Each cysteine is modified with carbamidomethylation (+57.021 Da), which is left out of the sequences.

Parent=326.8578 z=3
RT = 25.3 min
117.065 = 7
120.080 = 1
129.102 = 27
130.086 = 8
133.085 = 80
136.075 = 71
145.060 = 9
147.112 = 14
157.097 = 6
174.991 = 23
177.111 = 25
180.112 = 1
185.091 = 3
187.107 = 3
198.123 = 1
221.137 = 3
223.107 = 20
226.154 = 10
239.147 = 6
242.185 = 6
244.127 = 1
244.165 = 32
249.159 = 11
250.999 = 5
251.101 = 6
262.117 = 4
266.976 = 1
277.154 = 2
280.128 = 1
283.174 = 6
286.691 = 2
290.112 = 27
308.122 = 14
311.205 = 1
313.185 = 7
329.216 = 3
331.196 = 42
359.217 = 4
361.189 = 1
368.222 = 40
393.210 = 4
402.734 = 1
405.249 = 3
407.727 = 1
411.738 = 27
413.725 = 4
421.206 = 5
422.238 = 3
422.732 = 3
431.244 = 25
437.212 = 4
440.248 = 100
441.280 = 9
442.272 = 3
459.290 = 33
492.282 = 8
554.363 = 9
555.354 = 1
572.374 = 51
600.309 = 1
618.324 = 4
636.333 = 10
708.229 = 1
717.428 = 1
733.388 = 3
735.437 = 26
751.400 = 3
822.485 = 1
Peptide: VGSYLKSPK
Confidence in the match: 99%
Alternatives: none
Mods: none
Share of listed intensity explained: 76%
Cleavages seen: 8 of 8
Protein: Ubiquitin carboxyl-terminal hydrolase MINDY-3 (MINDY3, Q9H8M7)
Protein positions: 268-276
Neutral mass: 977.552 Da
Matched peaks: 117.065 GS-CO internal; 129.102 a2; 130.086 y1-NH3; 136.075 imm. Y; 145.060 GS internal; 147.112 y1; 157.097 b2; 185.091 SP internal; 223.107 SY-CO internal; 226.154 y2-H2O; 242.185 LK internal; 244.127 b3; 244.165 y2; 249.159 YL-CO internal; 251.101 SY internal; 277.154 YL internal; 286.691 y5++; 290.112 GSY-H2O internal; 308.122 GSY internal; 311.205 LKS-H2O internal; 313.185 y3-H2O; 329.216 LKS internal; 331.196 y3; 359.217 y6-H2O++; 368.222 y6++; 402.734 y7-H2O++; 405.249 YLK internal; 407.727 b8-H2O++; 411.738 y7++; 421.206 GSYL internal; 431.244 y8-H2O++; 440.248 y8++; 441.280 y4-H2O; 459.290 y4; 492.282 SYLK internal; 554.363 y5-H2O; 572.374 y5; 717.428 y6-H2O; 735.437 y6

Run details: Origin (species): Homo sapiens. Proteins were proteolysed with trypsin. The experiment used HCD for fragmentation.